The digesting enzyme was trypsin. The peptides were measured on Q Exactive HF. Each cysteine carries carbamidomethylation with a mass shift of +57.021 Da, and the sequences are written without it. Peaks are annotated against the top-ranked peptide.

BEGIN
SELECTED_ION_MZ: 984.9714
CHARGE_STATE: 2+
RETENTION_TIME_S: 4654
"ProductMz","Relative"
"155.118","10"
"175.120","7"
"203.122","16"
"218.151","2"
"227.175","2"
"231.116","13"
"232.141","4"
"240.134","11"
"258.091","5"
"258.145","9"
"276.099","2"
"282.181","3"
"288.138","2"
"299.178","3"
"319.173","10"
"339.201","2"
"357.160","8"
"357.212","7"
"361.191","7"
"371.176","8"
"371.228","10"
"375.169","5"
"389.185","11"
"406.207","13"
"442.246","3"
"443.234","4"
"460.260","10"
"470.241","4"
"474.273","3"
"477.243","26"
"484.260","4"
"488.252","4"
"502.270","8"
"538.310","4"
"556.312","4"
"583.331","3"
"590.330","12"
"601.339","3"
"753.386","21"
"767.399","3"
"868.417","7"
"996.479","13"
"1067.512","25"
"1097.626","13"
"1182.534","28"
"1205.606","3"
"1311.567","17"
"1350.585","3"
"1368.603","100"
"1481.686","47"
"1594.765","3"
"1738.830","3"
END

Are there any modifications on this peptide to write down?
None.

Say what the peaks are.
1368.603: y13, 1481.686: y14, 1182.534: y11, 477.243: y5, 1067.512: y10, 753.386: y7, 1311.567: y12, 203.122: a2, 406.207: y4, 996.479: y9, 231.116: b2, 590.330: y6, 389.185: y4-NH3, 240.134: int(GSL-H2O), 319.173: y3, 460.260: a5, 371.228: int(GSLL), 258.145: int(GSL), 357.160: b4-H2O, 175.120: y1, 868.417: y8, 258.091: int(MGS-H2O), 375.169: b4, 470.241: b5-H2O, 232.141: y2, 488.252: b5, 583.331: b6-H2O, 1594.765: y15, 1350.585: y13-H2O, 1738.830: y17, 601.339: b6, 276.099: int(MGS), 288.138: b3, 227.175: int(LL)

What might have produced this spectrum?
VMGSLLGEDAQDYIASSGR (99%)

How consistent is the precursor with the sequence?
The theoretical m/z is 984.9702, which gives an error of +1.2 ppm.

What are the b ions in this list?
b2, b3, b4, b5 and b6.